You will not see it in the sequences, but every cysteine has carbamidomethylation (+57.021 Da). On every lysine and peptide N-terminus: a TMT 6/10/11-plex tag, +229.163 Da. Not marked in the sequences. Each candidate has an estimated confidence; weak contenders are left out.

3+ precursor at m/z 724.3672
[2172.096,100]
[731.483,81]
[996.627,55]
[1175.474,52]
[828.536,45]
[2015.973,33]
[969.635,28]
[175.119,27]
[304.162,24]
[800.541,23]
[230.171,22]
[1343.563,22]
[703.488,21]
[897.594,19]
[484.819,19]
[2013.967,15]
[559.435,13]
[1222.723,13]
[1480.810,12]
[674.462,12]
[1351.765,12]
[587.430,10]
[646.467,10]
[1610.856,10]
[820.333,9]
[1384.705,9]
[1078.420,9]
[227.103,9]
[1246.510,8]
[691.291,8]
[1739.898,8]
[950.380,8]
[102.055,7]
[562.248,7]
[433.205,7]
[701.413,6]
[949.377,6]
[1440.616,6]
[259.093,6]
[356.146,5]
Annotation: 102.055 -> immonium E, 175.119 -> y1, 227.103 -> int. PE, 230.171 -> intact tag, 259.093 -> int. EE, 304.162 -> y2, 356.146 -> int. PEE, 433.205 -> y3, 559.435 -> a1, 562.248 -> y4, 587.430 -> b1, 646.467 -> a2, 674.462 -> b2, 691.291 -> y5, 703.488 -> a3, 731.483 -> b3, 800.541 -> a4, 820.333 -> y6, 828.536 -> b4, 949.377 -> y7, 996.627 -> b6, 1078.420 -> y8, 1175.474 -> y9, 1222.723 -> b8, 1246.510 -> y10, 1343.563 -> y11, 1351.765 -> b9, 1440.616 -> y12, 1480.810 -> b10
Top candidate: KSGPPAPEEEEEEER [99%]
Formula: C86[13C]8H149N21[15N]2O35
Share of listed intensity explained: 68%
Cleavages seen: 14 of 14
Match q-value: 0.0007
Observed mass: 2170.080 Da
Stretches of unproven order: none

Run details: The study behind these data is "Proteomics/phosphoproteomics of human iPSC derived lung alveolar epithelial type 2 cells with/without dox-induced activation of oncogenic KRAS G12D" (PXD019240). Sample from Homo sapiens. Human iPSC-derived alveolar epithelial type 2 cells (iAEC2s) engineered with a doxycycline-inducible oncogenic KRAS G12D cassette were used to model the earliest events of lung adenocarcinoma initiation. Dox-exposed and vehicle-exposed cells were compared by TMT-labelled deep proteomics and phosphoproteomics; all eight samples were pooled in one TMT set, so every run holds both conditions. Sample details: strain: iPSC line with NKX2-1 GFP and SFTPC tdTomato reporters; material: iPSC-derived alveolar epithelial type 2 cells; genotype: doxycycline-inducible KRAS G12D in AAVS1; extract: whole proteome; tmt mix: doxycycline vs vehicle. Digest: trypsin. The data come from Q Exactive HF-X. These are deconvoluted peaks, so an ion of higher charge, the precursor included, can appear at its 1+ m/z.